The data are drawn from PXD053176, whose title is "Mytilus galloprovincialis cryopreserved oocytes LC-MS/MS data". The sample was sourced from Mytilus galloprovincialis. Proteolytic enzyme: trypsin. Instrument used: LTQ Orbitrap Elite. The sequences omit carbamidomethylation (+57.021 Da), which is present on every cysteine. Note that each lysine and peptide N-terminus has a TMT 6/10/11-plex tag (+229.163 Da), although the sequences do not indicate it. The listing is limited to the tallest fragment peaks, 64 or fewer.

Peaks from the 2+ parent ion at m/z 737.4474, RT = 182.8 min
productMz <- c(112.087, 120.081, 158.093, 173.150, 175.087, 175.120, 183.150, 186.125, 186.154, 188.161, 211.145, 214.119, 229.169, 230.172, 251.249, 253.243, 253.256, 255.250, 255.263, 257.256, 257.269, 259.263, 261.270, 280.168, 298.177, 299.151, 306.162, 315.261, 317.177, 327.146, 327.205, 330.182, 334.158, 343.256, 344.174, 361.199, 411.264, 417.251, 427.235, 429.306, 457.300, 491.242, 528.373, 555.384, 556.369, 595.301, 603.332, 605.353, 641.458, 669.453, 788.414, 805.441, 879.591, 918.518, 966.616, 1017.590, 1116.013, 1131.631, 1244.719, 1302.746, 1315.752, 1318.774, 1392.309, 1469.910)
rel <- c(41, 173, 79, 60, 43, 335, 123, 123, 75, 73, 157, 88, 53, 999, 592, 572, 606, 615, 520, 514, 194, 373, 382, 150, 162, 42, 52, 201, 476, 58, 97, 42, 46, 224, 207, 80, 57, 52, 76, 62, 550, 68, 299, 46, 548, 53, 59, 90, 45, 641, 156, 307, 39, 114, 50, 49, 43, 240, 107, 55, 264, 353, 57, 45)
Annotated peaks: 175.12: y1 +R | 361.20: y2 +W | 595.30: y4 +SF | 805.44: y6 +PL | 918.52: y7 +L | 1017.59: y8 +V | 1131.63: y9 +N | 343.26: b1 +L | 457.30: b2 +N | 556.37: b3 +V | 669.45: b4 +L | 879.59: b6 +PL | 966.62: b7 +S | 158.09: y1-NH3 | 344.17: y2-NH3 | 491.24: y3-NH3 | 788.41: y6-NH3 | 315.26: a1 | 429.31: a2 | 528.37: a3 | 641.46: a4 | 280.17: int. PLS-H2O | 298.18: int. PLS | 327.21: int. NVL | 411.26: int. LPLS | 112.09: imm(R-NH3) | 120.08: imm(F) | 230.17: whole tag
Suggested sequence: LNVLPLSFWR
Confidence: near certain, 99%
Next best: n/a
Elemental formula: C69[13C]4H113N16[15N]O15
Monoisotopic mass: 1472.8707 Da
Mass error: +6.5 ppm
Explained intensity: 46%
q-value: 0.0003
Source protein: Leucine-rich repeat-containing protein 59 (MGAL_10B014309, A0A8B6ELV7)
Neutral mass: 1472.880 Da
Order not shown by the fragments: P5-L6